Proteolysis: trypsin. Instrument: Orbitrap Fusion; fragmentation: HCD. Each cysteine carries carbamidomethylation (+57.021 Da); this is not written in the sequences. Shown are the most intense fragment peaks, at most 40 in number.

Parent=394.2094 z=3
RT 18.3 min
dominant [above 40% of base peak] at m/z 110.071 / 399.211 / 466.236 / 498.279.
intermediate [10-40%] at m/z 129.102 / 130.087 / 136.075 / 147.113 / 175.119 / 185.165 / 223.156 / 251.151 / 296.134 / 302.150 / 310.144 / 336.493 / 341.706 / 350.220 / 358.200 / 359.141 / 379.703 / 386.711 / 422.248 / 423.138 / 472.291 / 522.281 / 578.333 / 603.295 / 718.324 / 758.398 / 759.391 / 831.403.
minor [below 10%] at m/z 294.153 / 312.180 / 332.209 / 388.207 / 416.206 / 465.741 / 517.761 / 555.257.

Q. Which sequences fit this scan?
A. HLVLDHGVM(+31.99)K
Estimated confidence: strong

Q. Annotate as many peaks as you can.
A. 110.071: Imm-H, 129.102: y1-H2O, 130.087: y1-NH3, 147.113: y1, 223.156: a2, 251.151: b2, 302.150: y5^2, 310.144: y2, 332.209: b3-H2O, 350.220: b3, 358.200: b6^2, 386.711: b7^2, 388.207: prec-H2O^3, 416.206: y7^2, 465.741: y8^2, 466.236: y4, 517.761: b9^2, 522.281: y9^2, 578.333: b5, 603.295: y5, 718.324: y6, 831.403: y7